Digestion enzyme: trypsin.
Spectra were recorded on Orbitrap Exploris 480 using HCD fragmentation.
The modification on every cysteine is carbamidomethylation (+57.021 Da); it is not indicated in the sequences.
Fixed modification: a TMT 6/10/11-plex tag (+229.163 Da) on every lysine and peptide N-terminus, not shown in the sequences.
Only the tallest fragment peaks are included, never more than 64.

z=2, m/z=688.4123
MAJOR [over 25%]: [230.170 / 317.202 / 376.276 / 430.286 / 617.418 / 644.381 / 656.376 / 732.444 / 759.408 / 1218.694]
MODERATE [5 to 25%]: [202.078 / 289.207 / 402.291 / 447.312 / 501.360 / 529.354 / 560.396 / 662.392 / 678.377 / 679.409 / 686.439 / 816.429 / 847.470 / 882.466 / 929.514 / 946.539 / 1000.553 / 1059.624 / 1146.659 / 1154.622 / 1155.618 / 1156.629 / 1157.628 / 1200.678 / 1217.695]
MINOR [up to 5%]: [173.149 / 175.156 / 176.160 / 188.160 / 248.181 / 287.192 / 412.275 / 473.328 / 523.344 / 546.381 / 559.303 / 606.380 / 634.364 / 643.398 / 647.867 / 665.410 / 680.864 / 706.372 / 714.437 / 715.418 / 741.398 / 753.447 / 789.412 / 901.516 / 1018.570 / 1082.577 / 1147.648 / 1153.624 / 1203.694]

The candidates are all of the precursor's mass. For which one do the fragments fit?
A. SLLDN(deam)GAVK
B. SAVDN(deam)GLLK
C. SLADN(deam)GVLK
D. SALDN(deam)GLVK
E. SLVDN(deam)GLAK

E
b and y ions matched to peaks: 7 for A, 4 for B, 6 for C, 4 for D and 16 for E.

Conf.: very high
Peak assignments:
mz,ion
230.170,tag ion
289.207,a1
317.202,b1
376.276,y1
402.291,a2
412.275,b2-H2O
430.286,b2
447.312,y2
501.360,a3
529.354,b3
560.396,y3
617.418,y4
644.381,b4
679.409,prec-H2O^2+
715.418,y5-NH3
732.444,y5
741.398,b5-H2O
759.408,b5
816.429,b6
847.470,y6
901.516,a7
929.514,b7
946.539,y7
1000.553,b8
1059.624,y8